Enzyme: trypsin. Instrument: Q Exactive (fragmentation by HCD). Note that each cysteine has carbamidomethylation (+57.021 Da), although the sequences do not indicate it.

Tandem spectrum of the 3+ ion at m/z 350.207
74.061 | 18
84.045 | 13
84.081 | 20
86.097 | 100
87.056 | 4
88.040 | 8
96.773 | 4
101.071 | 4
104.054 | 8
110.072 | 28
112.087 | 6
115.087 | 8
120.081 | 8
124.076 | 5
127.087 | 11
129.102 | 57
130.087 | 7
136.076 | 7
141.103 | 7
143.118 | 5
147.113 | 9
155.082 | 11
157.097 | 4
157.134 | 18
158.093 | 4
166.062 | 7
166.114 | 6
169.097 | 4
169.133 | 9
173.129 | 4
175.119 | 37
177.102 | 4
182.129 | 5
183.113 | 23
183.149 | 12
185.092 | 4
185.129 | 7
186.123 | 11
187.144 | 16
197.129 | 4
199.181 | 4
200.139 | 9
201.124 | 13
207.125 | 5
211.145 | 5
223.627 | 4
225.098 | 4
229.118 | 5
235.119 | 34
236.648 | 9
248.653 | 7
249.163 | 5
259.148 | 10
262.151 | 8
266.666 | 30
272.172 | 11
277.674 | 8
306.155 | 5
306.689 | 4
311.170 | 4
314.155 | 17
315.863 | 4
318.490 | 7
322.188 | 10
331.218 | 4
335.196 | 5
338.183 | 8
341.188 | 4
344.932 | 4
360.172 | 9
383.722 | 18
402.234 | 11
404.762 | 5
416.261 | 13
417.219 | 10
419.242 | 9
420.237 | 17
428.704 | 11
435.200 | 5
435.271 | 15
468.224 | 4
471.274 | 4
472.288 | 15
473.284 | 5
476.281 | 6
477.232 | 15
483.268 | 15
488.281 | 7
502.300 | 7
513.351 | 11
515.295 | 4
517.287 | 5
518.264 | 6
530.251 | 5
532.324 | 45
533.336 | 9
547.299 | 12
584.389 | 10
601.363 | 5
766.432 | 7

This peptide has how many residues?
The peptide has 9 residues.

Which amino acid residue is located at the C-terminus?
Arginine [R].

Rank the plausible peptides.
PGKPHPLFR
Certainty: 0.99

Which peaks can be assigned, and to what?
immonium L/I 86.10
y4 532.32
y1 175.12
y4++ 266.67
immonium H 110.07
immonium K-NH3 84.08
y6++ 383.72
int GKPH 420.24
y3 435.27
b2 155.08
a2 127.09
b5++ 259.15
y2 322.19
immonium F 120.08
y6 766.43
y8++ 476.28
immonium R-NH3 112.09
b5 517.29
y5++ 335.20
y1-NH3 158.09
y4-NH3 515.30